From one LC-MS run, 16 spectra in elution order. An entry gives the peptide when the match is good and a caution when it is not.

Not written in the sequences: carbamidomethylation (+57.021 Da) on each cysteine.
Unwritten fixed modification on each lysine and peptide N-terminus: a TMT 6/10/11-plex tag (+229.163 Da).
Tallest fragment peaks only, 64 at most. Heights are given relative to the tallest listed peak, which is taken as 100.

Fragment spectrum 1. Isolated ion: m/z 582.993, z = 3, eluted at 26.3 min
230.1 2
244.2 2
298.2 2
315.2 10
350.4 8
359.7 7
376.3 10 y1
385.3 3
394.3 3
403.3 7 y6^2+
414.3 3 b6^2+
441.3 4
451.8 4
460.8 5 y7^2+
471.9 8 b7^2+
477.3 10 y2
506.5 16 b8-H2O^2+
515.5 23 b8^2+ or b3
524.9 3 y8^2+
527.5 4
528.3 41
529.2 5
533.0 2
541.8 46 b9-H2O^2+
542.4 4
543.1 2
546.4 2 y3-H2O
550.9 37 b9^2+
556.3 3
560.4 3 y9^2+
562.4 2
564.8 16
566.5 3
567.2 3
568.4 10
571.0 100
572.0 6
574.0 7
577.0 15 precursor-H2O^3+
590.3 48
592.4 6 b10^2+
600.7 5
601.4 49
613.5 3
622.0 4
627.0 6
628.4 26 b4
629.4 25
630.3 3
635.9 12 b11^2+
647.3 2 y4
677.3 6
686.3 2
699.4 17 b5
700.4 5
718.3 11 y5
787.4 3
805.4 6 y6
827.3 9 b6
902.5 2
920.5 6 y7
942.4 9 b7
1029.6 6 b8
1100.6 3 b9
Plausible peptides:
1) DLGLAQDSAT(-18.01)STK: 40%
2) DLGLAQDSATS(-18.01)TK: 35%
3) DLGLAQDSATST(-18.01)K: 10%
The doubt is over which residue is modified.
Precursor neutral mass: 1745.957 Da

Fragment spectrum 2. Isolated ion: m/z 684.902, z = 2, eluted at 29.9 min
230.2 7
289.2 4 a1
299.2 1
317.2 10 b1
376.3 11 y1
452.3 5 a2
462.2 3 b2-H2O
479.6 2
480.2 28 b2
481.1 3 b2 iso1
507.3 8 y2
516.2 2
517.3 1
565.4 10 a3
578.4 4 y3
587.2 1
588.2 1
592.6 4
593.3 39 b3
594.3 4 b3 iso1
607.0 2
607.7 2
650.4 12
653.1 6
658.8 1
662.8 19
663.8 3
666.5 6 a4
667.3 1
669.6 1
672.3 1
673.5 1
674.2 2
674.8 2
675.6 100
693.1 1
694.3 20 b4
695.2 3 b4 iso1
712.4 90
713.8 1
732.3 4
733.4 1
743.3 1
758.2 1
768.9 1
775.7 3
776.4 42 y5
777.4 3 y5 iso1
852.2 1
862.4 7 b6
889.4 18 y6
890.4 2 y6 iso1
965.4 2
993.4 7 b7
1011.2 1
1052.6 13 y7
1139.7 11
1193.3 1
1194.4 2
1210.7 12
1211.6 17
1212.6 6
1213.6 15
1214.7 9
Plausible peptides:
1) SYITPAMK: 99%
Bond coverage: 7 of 7; Precursor neutral mass: 1367.789 Da

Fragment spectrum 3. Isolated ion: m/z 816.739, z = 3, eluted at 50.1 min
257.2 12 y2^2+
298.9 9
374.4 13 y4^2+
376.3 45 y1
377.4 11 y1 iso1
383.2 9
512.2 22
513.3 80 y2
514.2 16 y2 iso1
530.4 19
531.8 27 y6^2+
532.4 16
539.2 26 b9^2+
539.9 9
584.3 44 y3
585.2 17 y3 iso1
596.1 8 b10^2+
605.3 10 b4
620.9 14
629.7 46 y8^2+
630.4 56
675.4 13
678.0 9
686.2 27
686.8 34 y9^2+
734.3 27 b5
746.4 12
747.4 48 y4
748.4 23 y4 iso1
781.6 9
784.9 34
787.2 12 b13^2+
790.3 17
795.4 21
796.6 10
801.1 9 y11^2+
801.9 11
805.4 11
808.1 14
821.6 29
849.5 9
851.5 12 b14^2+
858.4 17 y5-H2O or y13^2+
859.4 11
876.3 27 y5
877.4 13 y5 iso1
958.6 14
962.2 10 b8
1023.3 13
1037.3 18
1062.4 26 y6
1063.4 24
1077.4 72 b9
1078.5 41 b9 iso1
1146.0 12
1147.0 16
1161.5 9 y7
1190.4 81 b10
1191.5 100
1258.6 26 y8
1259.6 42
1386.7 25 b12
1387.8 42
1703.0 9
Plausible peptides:
1) AGSCEGGNDLPVWEYAHK: 99%
Bond coverage: 13 of 17; Precursor neutral mass: 2447.195 Da

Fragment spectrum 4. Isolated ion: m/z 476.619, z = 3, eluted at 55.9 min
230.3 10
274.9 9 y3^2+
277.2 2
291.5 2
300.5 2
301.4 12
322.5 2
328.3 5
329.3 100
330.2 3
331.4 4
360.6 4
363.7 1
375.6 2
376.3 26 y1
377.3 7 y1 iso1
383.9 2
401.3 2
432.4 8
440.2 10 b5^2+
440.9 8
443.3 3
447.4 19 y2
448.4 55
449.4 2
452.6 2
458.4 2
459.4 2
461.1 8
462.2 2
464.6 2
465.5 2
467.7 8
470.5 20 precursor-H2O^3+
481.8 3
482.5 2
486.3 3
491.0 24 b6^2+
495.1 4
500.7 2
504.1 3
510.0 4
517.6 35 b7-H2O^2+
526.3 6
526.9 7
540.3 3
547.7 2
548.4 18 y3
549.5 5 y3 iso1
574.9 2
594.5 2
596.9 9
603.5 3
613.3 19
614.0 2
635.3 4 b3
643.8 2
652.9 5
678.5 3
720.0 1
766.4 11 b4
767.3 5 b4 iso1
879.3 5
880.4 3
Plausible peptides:
1) EYLMITAK with an M+1 precursor: 98%
Bond coverage: 5 of 7; Precursor neutral mass: 1426.835 Da (M+1 peak)

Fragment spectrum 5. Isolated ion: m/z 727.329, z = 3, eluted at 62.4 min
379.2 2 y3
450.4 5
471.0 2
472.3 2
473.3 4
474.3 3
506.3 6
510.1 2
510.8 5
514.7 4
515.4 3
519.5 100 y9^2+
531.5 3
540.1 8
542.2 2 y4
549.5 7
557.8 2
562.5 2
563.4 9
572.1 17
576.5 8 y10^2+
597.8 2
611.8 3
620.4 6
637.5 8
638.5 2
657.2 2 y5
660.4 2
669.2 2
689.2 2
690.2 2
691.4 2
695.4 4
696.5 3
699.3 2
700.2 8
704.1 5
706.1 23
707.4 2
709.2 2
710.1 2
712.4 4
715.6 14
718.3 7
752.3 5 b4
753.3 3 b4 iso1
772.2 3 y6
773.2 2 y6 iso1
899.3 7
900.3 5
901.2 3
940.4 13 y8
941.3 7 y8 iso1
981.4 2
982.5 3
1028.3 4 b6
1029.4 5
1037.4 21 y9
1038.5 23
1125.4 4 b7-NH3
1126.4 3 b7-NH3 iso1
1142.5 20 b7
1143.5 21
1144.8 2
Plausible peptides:
1) MLYDM(+15.99)ENPPADDYFGR with an M+1 precursor: 98%
Bond coverage: 8 of 15; Precursor neutral mass: 2178.965 Da (M+1 peak)

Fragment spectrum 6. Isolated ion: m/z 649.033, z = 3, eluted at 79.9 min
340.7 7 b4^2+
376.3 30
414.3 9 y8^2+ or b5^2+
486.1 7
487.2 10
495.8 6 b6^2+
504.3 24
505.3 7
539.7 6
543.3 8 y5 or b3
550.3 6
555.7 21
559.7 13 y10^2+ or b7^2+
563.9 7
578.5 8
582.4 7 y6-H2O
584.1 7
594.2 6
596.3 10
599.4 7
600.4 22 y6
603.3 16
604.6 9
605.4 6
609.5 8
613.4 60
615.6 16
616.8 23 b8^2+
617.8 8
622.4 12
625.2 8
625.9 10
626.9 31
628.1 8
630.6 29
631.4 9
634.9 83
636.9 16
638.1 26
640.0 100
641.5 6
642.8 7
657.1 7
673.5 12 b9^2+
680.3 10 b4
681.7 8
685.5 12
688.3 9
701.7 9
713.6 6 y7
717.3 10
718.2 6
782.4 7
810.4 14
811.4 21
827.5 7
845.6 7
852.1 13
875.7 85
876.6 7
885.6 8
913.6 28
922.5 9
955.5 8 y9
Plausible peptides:
1) LLSHFYQNLGPGTIR: 75%
2) anything else: 25%
Precursor neutral mass: 1944.077 Da

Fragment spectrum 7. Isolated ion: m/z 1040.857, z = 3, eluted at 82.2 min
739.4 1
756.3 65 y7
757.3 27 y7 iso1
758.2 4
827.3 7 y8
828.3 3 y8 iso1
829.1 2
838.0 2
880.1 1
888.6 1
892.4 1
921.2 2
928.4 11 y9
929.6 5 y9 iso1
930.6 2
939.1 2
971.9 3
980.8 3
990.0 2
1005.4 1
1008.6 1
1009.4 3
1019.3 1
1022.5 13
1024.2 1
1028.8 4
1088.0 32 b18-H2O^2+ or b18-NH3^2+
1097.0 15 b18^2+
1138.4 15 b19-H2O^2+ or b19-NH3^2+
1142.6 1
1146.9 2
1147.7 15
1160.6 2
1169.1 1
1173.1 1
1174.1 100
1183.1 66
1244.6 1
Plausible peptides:
1) PAHMLQEISSSYTTTTTITAPPSGNER with an M+1 precursor: 85%
2) anything else: 15%
Bond coverage: 3 of 26; Precursor neutral mass: 3119.549 Da (M+1 peak)

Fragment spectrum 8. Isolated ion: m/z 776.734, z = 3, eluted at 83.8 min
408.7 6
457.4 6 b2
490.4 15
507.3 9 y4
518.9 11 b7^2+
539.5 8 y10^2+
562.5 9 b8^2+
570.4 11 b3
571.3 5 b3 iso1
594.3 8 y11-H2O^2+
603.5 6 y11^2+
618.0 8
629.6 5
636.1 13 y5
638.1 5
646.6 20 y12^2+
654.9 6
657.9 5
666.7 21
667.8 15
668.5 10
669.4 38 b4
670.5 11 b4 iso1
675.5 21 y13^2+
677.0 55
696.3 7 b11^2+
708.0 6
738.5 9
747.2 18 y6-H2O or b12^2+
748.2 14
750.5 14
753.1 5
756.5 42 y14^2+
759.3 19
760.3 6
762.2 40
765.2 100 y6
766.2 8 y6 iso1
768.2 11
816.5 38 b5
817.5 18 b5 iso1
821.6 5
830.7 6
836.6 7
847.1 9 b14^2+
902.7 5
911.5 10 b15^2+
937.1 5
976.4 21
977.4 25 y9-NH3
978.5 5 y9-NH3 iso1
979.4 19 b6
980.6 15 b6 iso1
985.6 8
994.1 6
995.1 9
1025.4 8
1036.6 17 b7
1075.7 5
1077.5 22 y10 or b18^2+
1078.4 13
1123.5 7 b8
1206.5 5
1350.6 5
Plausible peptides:
1) NIIVFYGSQT(-18.01)GTAEEFANR: 70%
2) NIIVFYGS(-18.01)QTGTAEEFANR: 10%
3) anything else: 20%
The doubt is over which residue is modified.
Precursor neutral mass: 2327.180 Da

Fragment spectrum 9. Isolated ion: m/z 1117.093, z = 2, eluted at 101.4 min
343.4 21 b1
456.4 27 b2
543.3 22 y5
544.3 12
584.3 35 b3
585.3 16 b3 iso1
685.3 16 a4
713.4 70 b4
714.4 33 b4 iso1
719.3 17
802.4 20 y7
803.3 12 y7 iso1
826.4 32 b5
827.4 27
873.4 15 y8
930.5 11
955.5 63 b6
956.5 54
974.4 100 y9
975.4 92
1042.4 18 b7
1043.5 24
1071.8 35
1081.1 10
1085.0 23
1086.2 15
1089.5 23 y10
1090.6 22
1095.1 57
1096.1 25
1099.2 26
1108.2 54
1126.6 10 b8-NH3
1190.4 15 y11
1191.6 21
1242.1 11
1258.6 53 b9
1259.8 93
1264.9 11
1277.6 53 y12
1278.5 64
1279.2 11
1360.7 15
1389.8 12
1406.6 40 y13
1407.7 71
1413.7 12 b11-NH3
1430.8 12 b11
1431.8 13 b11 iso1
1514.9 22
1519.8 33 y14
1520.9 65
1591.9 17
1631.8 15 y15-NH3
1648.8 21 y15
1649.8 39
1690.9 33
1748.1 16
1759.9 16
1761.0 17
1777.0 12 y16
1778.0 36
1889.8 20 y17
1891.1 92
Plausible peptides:
1) ILQEIESTDTACVGPTLR with an M+1 precursor: 80%
2) ILQ(+0.98)EIESTDTACVGPTLR: 15%
The 1 Da shift has two readings: isotope or deamidation.
Precursor neutral mass: 2232.171 Da (M+1 peak)

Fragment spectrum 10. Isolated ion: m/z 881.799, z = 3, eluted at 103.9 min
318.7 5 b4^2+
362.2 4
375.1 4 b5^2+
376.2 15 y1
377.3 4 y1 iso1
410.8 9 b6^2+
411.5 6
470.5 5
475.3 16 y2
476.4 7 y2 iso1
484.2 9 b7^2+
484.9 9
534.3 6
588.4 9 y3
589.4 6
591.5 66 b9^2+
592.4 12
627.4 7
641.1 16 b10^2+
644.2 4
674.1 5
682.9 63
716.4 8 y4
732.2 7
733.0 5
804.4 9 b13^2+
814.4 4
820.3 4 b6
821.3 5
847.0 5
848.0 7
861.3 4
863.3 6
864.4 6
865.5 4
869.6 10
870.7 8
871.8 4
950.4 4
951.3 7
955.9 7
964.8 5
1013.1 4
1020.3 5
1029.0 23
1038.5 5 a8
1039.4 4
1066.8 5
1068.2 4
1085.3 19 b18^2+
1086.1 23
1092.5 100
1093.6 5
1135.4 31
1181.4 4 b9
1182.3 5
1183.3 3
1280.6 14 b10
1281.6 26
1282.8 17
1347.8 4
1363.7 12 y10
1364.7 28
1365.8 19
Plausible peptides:
1) D(-18.01)HGDLAFVDVPNDSSFQIVK: 45%
2) DHGD(-18.01)LAFVDVPNDSSFQIVK: 45%
3) anything else: 10%
The doubt is over which residue is modified.
Precursor neutral mass: 2642.375 Da

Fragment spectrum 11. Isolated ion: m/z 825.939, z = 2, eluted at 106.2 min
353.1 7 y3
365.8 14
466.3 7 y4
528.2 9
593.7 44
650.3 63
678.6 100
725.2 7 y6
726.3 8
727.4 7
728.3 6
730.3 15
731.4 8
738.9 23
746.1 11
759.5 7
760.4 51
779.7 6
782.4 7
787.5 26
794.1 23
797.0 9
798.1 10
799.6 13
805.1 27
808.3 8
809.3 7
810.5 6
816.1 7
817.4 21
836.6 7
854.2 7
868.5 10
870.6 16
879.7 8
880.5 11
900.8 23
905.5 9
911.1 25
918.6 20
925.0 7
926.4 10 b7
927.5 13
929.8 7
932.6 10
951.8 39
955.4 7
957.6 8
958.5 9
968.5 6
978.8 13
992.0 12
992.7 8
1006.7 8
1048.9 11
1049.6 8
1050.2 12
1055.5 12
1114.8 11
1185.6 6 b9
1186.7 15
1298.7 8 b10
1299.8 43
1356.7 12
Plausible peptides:
1) VVGELAQQMIGYN: 55%
2) anything else: 45%
Precursor neutral mass: 1649.863 Da

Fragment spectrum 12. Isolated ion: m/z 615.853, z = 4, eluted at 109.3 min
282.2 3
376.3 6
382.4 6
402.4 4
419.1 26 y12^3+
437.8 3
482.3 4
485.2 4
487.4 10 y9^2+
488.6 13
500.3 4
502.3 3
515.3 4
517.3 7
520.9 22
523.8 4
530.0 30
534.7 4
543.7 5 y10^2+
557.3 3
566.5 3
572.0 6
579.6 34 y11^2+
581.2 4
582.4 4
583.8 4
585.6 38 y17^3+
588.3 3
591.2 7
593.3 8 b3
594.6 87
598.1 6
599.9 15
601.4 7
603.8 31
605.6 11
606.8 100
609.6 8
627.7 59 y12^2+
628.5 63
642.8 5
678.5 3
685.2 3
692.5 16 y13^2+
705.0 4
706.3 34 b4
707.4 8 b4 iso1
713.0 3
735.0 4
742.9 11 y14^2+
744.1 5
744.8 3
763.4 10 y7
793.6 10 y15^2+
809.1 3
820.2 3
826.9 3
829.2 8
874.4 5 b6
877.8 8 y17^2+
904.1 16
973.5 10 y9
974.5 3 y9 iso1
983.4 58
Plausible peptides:
1) LSYLPATTEPALPIPGHSLPR with an M+1 precursor: 99%
Bond coverage: 10 of 20; Precursor neutral mass: 2459.383 Da (M+1 peak)

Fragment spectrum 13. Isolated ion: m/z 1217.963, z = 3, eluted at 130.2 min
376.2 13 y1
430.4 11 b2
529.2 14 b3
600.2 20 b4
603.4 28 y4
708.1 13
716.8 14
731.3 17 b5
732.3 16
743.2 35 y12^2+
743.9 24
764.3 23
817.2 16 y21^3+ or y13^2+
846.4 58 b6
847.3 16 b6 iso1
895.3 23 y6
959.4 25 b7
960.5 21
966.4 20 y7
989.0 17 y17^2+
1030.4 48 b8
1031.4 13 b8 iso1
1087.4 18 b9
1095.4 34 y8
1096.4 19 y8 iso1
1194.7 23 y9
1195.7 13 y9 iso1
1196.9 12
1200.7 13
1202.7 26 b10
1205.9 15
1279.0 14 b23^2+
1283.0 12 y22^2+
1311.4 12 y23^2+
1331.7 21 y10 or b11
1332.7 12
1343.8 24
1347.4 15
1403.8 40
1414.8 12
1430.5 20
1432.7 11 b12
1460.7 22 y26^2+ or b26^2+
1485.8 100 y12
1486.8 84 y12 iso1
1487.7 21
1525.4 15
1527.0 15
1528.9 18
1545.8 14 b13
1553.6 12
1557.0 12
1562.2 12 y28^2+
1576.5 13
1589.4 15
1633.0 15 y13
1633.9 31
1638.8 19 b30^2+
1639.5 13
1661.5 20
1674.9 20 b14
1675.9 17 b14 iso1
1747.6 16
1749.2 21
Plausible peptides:
1) TVVAMDLAGDETIEGSSLFPGHVEAYEGAVK with an M+1 precursor: 99%
Bond coverage: 20 of 30; Precursor neutral mass: 3650.867 Da (M+1 peak)

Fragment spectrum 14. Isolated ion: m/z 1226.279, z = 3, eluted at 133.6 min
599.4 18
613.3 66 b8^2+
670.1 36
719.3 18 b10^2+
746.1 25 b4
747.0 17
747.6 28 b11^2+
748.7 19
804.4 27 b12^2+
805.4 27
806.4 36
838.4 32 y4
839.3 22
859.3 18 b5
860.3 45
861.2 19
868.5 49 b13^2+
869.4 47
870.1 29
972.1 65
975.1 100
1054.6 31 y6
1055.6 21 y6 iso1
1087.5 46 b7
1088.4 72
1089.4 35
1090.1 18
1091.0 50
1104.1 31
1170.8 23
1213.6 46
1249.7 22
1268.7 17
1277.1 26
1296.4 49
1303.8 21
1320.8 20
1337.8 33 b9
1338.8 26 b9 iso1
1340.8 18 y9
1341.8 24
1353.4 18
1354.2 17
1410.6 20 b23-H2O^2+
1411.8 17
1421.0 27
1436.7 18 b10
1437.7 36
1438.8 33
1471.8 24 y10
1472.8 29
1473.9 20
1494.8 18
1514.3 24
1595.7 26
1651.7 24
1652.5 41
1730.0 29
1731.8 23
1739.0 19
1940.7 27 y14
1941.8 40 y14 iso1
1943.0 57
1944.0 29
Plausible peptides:
1) CNLEIIDHIVGNQPDQEMQSASEWYLK with an M+1 precursor: 70%
2) anything else: 30%
Precursor neutral mass: 3675.815 Da (M+1 peak)

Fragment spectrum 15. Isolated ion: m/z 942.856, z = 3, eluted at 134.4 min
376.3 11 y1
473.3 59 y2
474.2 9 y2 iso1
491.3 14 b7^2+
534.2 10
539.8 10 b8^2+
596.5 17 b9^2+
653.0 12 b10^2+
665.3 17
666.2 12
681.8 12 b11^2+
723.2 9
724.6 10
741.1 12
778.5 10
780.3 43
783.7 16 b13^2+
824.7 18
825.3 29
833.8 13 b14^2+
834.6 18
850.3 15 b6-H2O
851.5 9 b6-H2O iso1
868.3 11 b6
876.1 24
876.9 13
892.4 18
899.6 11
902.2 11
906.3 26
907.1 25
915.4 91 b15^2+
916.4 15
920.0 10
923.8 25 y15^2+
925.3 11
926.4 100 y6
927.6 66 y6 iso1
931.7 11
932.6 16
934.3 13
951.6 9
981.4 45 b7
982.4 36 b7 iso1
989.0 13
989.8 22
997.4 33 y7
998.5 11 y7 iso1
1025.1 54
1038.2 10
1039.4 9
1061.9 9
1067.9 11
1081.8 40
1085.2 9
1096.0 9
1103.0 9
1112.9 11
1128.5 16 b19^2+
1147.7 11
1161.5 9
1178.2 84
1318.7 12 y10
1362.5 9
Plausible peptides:
1) LSD(-18.01)GHFIPILGFGTYAPQEVPK: 45%
2) LS(-18.01)DGHFIPILGFGTYAPQEVPK: 40%
3) anything else: 15%
The doubt is over which residue is modified.
Precursor neutral mass: 2825.546 Da

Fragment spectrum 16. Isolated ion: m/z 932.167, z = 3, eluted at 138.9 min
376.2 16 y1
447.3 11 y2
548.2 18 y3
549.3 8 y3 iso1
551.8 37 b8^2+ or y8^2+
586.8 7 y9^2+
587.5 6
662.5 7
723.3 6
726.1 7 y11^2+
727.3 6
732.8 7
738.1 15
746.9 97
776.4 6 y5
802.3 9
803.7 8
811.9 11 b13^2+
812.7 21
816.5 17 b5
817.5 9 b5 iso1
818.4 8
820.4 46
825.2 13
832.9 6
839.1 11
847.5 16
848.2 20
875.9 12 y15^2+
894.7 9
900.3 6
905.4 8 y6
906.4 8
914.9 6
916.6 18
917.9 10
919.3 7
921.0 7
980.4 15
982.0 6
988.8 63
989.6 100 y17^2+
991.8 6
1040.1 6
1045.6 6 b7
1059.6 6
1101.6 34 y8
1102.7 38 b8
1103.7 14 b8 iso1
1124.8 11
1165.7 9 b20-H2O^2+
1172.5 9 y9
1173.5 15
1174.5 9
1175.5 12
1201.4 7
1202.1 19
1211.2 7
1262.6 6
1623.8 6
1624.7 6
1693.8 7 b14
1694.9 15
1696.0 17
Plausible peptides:
1) INFLVNN(+0.98)GGGQFMAPVEDITAK: 75%
2) INFLVN(+0.98)NGGGQFMAPVEDITAK: 15%
3) IN(+0.98)FLVNNGGGQFMAPVEDITAK: 10%
The doubt is over which residue is modified.
Precursor neutral mass: 2793.479 Da

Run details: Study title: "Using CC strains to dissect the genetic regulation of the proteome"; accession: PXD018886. Source species: Mus musculus. The sample: material: liver; strain: Collaborative Cross inbred strains (mixed); mixed: 10 Collaborative Cross mice of both sexes plus pooled reference channel. Digested with trypsin. The spectra come from Orbitrap Fusion Lumos, and fragmentation was by CID. The fragment scans are low resolution (about ±0.5 m/z).